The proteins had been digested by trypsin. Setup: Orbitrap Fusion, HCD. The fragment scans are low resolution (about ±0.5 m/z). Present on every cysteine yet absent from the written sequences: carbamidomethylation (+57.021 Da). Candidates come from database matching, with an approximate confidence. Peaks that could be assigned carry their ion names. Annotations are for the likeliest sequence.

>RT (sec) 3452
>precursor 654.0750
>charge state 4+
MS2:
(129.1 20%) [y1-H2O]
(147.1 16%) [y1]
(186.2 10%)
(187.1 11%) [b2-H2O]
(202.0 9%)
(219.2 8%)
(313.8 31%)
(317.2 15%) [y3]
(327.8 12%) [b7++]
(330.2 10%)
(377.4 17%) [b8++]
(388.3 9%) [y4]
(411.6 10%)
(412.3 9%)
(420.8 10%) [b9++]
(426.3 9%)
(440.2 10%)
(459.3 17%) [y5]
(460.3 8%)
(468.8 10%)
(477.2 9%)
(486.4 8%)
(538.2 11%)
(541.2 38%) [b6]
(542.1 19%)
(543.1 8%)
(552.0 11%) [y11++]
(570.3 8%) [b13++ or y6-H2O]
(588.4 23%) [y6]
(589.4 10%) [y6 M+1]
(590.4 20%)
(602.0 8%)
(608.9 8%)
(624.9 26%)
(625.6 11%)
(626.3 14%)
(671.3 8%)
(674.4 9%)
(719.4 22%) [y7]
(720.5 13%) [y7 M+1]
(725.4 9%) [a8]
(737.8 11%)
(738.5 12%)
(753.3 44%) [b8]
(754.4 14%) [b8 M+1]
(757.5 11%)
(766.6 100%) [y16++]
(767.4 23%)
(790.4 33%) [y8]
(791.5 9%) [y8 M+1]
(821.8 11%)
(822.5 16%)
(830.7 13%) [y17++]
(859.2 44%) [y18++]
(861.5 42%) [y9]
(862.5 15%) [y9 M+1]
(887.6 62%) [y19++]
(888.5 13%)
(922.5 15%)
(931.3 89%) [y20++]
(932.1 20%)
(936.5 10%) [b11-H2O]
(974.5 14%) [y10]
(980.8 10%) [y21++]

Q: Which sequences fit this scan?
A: {"M(+15.99)GHAGAIVSGGQGGAEDKIAAMEAAGIK": "99%"}

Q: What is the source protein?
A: Succinate--CoA ligase subunit alpha (sucD, A0ABU5LLZ6, Sphingomonas sanguinis), residues 249 to 276.

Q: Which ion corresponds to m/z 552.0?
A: m/z 552.0 = y11++; the last 11 residues (KIAAMEAAGIK), charge 2+.